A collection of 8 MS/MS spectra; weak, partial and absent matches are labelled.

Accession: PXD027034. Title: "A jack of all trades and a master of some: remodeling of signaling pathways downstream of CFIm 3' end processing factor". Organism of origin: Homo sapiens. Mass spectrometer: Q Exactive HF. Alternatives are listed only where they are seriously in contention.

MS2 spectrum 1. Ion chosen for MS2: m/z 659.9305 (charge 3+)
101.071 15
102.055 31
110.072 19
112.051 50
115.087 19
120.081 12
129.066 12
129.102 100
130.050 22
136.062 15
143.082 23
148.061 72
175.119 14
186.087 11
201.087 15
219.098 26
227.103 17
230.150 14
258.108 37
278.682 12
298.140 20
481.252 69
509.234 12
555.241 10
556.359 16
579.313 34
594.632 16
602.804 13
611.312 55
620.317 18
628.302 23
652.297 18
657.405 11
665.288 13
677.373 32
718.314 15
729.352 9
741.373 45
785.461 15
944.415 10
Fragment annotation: none
Match: no confident match
Measured neutral mass: 1976.770 Da

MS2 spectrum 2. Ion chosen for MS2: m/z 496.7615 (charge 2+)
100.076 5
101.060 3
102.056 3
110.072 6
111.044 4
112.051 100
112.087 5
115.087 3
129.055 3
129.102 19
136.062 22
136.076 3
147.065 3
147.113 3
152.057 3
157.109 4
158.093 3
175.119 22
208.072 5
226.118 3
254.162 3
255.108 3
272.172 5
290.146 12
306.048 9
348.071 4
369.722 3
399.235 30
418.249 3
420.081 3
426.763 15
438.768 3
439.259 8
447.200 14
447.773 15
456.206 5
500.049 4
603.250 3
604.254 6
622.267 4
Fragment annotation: none
Match: no confident match
Measured neutral mass: 991.508 Da

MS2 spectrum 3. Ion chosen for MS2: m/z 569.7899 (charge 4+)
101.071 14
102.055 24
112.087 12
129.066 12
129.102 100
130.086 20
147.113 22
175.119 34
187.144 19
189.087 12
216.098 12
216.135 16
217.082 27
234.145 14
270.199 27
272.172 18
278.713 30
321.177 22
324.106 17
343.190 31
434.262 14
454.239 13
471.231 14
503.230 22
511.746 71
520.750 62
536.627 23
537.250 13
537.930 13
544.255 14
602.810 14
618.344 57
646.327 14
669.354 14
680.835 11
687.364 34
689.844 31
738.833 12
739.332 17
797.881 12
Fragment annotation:
129.102 b2++
618.344 y6+
687.364 y7-H3PO4+
689.844 y14-H3PO4++
217.082 int SE
102.055 Imm-E
147.113 y1+
321.177 y3+
130.086 y1-NH3+
739.332 y14++ iso1
216.135 y2-H2O+
101.071 Imm-Q
544.255 y10++
602.810 y12-H3PO4++
234.145 y2+
646.327 y13-H3PO4++
434.262 y4+
797.881 y16-H3PO4++
189.087 int SE-CO
738.833 y14++
216.098 int SQ
Match: KKTLLSESSSQSSKS[+79.9663]PSLSSK (85%) or KKTLLSESSSQSS[+79.9663]KSPSLSSK (5%)
PTMs: phosphorylation on S15; Matched intensity: 53%; Bonds covered: 8 of 20; Measured neutral mass: 2275.130 Da

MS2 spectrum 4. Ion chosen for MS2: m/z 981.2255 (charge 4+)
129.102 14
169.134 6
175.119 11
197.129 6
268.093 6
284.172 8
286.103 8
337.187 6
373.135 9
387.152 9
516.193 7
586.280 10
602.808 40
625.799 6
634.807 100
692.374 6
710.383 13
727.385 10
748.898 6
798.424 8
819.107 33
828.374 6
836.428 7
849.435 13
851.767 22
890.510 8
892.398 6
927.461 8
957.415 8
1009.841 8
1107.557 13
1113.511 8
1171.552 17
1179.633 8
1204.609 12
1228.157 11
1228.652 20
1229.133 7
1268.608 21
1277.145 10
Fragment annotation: none
Match: no confident match
Measured neutral mass: 3920.873 Da

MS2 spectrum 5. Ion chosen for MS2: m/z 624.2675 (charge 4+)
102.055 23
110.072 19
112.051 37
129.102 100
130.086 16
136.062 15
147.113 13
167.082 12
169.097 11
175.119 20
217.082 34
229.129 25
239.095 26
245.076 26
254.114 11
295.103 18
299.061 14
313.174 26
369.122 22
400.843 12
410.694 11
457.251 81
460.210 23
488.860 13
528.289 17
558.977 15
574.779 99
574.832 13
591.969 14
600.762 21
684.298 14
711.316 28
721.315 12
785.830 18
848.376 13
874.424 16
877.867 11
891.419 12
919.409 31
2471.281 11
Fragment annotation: none
Match: no confident match
Measured neutral mass: 2493.041 Da

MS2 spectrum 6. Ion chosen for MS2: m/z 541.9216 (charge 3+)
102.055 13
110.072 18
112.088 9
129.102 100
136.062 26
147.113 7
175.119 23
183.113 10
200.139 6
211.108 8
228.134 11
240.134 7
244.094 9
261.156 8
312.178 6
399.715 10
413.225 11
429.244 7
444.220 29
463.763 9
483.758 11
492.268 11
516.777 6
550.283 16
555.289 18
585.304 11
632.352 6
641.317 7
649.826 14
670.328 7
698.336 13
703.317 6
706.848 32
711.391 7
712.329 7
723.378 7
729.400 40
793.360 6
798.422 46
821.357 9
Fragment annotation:
129.102 y1-H2O+
798.422 y7-H3PO4+
729.400 y6+
706.848 y12-H3PO4++
649.826 y11-H3PO4++
102.055 Imm-E
585.304 y10-H3PO4++
228.134 b2+
399.715 y7-H3PO4++
112.088 Imm-R-NH3
463.763 y8-H3PO4++
211.108 b2-NH3+
711.391 y6-H2O+
147.113 y1+
632.352 y5+
200.139 a2+
Match: INENEKS[+79.9663]PSQNRK (99%)
PTMs: phosphorylation on S7; Matched intensity: 54%; Bonds covered: 4 of 12; Measured neutral mass: 1622.743 Da

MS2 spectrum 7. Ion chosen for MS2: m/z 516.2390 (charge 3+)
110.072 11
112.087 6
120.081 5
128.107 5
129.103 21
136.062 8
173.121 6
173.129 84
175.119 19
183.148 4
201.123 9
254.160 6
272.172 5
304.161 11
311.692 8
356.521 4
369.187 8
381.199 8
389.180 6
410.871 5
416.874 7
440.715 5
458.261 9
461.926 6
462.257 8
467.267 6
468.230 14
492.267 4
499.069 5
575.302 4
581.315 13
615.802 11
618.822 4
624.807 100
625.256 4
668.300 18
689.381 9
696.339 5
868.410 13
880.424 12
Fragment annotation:
624.807 y11-H3PO4++
173.129 a2+
175.119 y1+
668.300 int PRDPSD
468.230 y4-H3PO4+
868.410 b8+
581.315 y5-H3PO4+
880.424 y8-H3PO4+
110.072 Imm-H
201.123 b2+
381.199 y3-H3PO4+
369.187 int PRD
112.087 Imm-R-NH3
254.160 int PR
696.339 y6-H3PO4+
440.715 y8-H3PO4++
625.256 y10++
Match: SIPRDPSDLSHS[+79.9663]R (75%) or SIPRDPSDLS[+79.9663]HSR (20%)
Measured neutral mass: 1545.695 Da

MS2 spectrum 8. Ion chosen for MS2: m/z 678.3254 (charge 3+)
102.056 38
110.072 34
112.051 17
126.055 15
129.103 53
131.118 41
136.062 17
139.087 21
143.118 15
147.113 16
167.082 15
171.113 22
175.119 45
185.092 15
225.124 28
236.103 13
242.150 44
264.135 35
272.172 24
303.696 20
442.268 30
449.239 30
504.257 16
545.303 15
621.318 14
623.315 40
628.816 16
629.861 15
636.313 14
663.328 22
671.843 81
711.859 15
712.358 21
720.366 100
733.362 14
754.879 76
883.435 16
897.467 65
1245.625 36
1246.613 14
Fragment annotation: none
Match: unknown
Measured neutral mass: 2031.954 Da